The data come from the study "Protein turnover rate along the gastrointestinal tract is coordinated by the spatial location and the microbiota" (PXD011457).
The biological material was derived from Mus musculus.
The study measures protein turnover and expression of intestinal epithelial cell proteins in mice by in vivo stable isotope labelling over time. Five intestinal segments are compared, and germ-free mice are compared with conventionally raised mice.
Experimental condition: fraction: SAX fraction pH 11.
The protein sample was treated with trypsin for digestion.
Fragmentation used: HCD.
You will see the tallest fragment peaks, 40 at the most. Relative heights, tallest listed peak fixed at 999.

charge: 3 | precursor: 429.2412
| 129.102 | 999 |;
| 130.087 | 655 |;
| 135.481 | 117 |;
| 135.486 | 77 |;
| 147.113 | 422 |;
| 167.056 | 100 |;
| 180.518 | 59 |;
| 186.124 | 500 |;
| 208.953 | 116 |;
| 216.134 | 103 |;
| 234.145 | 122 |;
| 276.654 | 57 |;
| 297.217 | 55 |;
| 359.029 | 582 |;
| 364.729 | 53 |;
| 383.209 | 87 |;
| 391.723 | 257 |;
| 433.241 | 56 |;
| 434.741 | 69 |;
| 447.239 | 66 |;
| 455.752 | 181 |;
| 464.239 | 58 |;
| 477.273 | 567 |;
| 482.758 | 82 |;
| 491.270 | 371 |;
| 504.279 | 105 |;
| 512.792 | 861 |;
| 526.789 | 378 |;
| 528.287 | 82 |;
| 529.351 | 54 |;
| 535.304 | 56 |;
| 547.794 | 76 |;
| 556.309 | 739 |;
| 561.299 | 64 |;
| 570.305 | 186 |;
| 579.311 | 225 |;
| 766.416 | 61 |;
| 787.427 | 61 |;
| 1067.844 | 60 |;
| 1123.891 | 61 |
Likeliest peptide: NVRQQRQAASK (confident)
Molecular formula: C51H92N22O17
Intensity explained: 52%
Backbone bonds with an ion: 5 of 10
Protein: Nuclear ubiquitous casein and cyclin-dependent kinase substrate 1 (Nucks1, Q80XU3)
Position in protein: 88-98
Organism: Mus musculus
Order not fixed by the main ion series: N1-R6
Peak labels:
  129.10 y(1)-H2O
  130.09 y(1)-NH3
  186.12 a(2)
  147.11 y(1)
  526.79 b(9)^2
  491.27 b(8)^2
  391.72 b(6)^2
  570.31 b(10)^2
  455.75 b(7)^2
  234.15 y(2)
  504.28 y(5)
  216.13 y(2)-H2O
  383.21 b(6)-NH3^2
  528.29 y(9)-NH3^2
  482.76 b(8)-NH3^2
  447.24 b(7)-NH3^2
  561.30 b(10)-H2O^2